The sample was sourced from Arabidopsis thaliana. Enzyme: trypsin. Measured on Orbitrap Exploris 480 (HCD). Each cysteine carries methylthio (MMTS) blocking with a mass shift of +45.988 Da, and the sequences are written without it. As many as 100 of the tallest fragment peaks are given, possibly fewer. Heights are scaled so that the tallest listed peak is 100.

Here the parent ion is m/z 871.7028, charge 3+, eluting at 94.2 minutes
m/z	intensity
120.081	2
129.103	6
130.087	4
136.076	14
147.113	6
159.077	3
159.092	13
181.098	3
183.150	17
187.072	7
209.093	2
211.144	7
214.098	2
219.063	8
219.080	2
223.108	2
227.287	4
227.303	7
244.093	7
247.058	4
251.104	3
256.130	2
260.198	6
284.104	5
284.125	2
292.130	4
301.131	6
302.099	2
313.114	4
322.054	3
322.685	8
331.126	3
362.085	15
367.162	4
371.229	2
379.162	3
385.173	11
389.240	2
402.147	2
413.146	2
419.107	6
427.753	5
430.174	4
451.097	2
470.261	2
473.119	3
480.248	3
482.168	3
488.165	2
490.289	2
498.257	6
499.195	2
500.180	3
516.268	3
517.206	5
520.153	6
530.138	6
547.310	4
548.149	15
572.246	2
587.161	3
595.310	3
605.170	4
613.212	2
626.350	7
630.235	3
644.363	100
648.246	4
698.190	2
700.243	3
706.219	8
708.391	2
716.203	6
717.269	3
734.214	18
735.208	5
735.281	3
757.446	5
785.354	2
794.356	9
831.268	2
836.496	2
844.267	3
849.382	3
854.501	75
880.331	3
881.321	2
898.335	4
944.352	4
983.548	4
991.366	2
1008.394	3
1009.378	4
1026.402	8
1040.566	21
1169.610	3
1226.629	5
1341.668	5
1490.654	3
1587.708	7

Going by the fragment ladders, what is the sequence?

Precursor (3+) at m/z 871.7028: neutral mass 2612.087 Da.

We read the y series from the C-terminus, starting from water plus a proton (19.018):
y1 147.113: +128.095 = K
y2 260.198: +113.085 = L/I
y3 389.240: +129.042 = E
y4 490.289: +101.049 = T
y5 547.310: +57.021 = G
y6 644.363: +97.053 = P
y7 757.446: +113.083 = L/I
y8 854.501: +97.055 = P
y9 983.548: +129.047 = E
y10 1040.566: +57.018 = G
y11 1169.610: +129.044 = E
y12 1226.629: +57.019 = G
y13 1341.668: +115.039 = D
y14 1490.654: +148.986 = C(+45.99)
y15 1587.708: +97.054 = P
The last y ion falls 1025.39 short of MH+, which corresponds to a gap (residues unknown)

b ladder from the N-terminus, baseline proton = 1.007:
b2 301.131: +300.124 = a gap that could be H + Y, or N + W
b3 430.174: +129.043 = E
b4 517.206: +87.032 = S
b5 648.246: +131.040 = M
b6 735.281: +87.035 = S
b7 898.335: +163.054 = Y
b8 1026.402: +128.067 = Q

Partial sequence: <300.124>ESMSYQPCDGEGEPLPGTELK. L is written for L/I.

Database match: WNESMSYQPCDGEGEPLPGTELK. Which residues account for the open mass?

WN weighs 300.122, for the gap of 300.124.
Its calculated mass is 2612.087 Da, and the precursor gives 2612.087.

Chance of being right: 99%
Peaks accounted for: 644.363 y6, 854.501 y8, 1040.566 y10, 183.150 internal-PL-CO, 362.085 internal-PCD, 548.149 internal-PCDGE, 136.076 imm(Y), 159.092 imm(W), 385.173 internal-PGTE, 794.356 y15++, 322.685 y6++, 219.063 internal-PC-CO, 1026.402 b8, 1587.708 y15, 187.072 internal-GE, 626.350 y6-H2O, 211.144 internal-PL, 244.093 internal-NE, 419.107 internal-PCDG, 498.257 internal-PGTEL, 301.131 b2, 147.113 y1, 129.103 y1-H2O, 260.198 y2, 284.104 b2-NH3, 517.206 b4, 1226.629 y12, 757.446 y7, 1341.668 y13, 427.753 y8++, 430.174 b3, 898.335 b7, 605.170 internal-PCDGEG, 292.130 internal-YQ, 313.114 internal-NES-H2O, 547.310 y5, 983.548 y9, 247.058 internal-PC, 648.246 b5, 1009.378 b8-NH3, 130.087 y1-NH3, 1169.610 y11, 849.382 y16-H2O++, 1008.394 b8-H2O, 159.077 internal-GT, 717.269 b6-H2O, 880.331 b7-H2O, 1490.654 y14, 331.126 internal-NES, 595.310 internal-PLPGTE, 500.180 b4-NH3, 630.235 b5-H2O, 251.104 internal-SY, 322.054 internal-CDG, 379.162 internal-SYQ, 735.281 b6, 499.195 b4-H2O, 223.108 internal-SY-CO, 302.099 internal-DGE, 256.130 internal-PGT, 451.097 internal-CDGE, 490.289 y4, 284.125 internal-GEP, 881.321 b7-NH3, 413.146 b3-NH3, 836.496 y8-H2O, 389.240 y3, 785.354 y15-H2O++, 371.229 y3-H2O, 219.080 internal-SM